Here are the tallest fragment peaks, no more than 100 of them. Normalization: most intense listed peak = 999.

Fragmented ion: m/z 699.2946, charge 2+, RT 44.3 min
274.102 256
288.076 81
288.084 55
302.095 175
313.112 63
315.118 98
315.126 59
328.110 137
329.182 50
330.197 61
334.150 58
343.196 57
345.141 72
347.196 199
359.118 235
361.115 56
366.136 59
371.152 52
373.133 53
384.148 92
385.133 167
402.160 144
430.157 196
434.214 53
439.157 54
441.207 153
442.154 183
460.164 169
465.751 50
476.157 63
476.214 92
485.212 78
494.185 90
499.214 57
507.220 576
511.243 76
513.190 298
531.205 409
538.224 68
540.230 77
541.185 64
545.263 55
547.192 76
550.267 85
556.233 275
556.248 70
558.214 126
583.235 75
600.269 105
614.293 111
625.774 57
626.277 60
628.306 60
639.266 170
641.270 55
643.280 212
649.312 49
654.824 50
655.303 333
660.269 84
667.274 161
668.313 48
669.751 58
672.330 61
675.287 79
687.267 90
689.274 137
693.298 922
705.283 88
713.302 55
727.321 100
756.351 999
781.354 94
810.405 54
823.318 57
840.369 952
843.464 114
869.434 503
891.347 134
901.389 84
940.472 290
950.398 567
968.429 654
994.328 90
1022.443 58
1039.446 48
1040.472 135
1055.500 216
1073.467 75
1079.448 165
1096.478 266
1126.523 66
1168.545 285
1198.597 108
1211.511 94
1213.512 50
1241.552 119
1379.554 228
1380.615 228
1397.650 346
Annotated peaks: 347.196 y3 +EAK | 507.220 y4 +C(+57.02) | 693.298 y5 +W | 840.369 y6 +F | 968.429 y7 +Q | 1039.446 y8 +A | 1096.478 y9 +G | 1211.511 y10 +D | 302.095 b3 +ADD | 359.118 b4 +G | 430.157 b5 +A | 558.214 b6 +Q | 705.283 b7 +F | 891.347 b8 +W | 329.182 y3-H2O | 675.287 y5-H2O | 1022.443 y8-NH3 | 1079.448 y9-NH3 | 540.230 y9-NH3²⁺ | 541.185 b6-NH3 | 687.267 b7-H2O | 274.102 a3 | 402.160 a5 | 288.084 int DDG | 361.115 int C(+57.02)EA | 476.157 int WC(+57.02)E | 494.185 int FWC(+57.02) | 547.192 int WC(+57.02)EA
Sequence: ADDGAQFWC(+57.02)EAK
Chance of being right: 0.99
Chemical formula: C60H84N16O21S | Theoretical neutral mass: 1396.5718 Da | Mass error: +2.1 ppm | Intensity explained: 37% | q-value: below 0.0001 | Neutral mass: 1396.575 Da | Order not fixed by the main ion series: A1-D2, E10-K12

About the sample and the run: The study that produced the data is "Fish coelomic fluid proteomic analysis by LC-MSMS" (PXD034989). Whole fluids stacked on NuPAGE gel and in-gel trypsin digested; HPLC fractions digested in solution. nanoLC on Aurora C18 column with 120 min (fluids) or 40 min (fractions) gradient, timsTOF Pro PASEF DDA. Digestion: trypsin. The data come from timsTOF Pro.